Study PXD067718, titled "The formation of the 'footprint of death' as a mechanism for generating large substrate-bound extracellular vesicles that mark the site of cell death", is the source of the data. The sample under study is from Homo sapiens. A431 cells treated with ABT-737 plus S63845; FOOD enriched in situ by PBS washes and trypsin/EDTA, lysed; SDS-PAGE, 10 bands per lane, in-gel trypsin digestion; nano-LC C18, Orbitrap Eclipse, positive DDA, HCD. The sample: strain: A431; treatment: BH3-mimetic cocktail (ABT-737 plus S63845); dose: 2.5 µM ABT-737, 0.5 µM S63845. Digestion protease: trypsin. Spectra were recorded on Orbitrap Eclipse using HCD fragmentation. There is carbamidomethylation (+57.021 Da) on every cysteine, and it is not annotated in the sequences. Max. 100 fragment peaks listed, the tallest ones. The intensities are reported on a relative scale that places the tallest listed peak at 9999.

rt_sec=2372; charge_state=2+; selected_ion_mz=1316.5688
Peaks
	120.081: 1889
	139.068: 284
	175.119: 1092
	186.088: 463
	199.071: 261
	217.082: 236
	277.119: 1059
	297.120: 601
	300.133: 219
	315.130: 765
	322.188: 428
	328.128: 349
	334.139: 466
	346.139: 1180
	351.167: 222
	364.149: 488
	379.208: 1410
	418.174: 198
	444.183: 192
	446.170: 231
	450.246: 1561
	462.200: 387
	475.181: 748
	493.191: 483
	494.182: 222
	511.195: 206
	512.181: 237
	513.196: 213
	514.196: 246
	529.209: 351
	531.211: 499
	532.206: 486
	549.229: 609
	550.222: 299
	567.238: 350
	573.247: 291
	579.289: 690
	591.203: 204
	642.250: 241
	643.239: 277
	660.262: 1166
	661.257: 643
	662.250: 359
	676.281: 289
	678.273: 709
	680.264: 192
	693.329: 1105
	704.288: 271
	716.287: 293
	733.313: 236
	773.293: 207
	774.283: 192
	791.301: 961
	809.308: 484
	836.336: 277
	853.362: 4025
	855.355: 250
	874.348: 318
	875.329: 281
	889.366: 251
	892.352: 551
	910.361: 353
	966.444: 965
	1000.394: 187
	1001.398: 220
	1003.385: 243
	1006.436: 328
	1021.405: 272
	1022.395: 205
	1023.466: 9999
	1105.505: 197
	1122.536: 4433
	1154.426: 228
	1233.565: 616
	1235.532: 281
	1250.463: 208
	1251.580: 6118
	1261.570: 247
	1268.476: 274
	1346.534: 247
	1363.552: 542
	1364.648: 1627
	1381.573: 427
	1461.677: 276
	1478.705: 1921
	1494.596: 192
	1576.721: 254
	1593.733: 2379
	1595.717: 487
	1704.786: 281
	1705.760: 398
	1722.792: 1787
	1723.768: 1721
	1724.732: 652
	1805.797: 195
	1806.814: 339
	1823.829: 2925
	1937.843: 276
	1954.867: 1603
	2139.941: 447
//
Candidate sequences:
* ESFEGQMTEDNIEVGICNEAGFR, 99%
PTMs: only the fixed ones
Monoisotopic mass: 2631.1217 Da
Error: +0.5 ppm
Intensity explained: 76%
Cleavages seen: 20 of 22
Protein match: Proteasome subunit alpha type-2 (PSMA2, P25787)
Location: 197-219
Protein's organism: Homo sapiens
Annotated peaks:
1023.466 y9
1251.580 y11
1122.536 y10
853.362 y7
1823.829 y16
1593.733 y14
1478.705 y13
120.081 immonium F
1954.867 y17
450.246 y4
379.208 y3
346.139 b3-H2O
660.262 b6-H2O
693.329 y6
175.119 y1
277.119 internal FE
966.444 y8
791.301 b7-H2O
315.130 internal EGQ
475.181 b4-H2O
678.273 b6
579.289 y5
1233.565 y11-H2O
297.120 internal EGQ-H2O
892.352 b8-H2O
1363.552 b12-H2O
364.149 b3
532.206 b5-H2O
809.308 b7
493.191 b4
334.139 internal FEG
186.088 internal GQ
2139.941 y19
322.188 y2
1705.760 y15-NH3
462.200 internal FEGQ
910.361 b8
1806.814 y16-H2O iso1
1006.436 y9-NH3
836.336 y7-NH3
1937.843 y17-NH3
1461.677 y13-NH3
1268.476 b11
199.071 b2-H2O
217.082 b2
446.170 internal EGQM
1154.426 b10
1250.463 b11-H2O
418.174 internal GQMT
1105.505 y10-NH3
1805.797 y16-H2O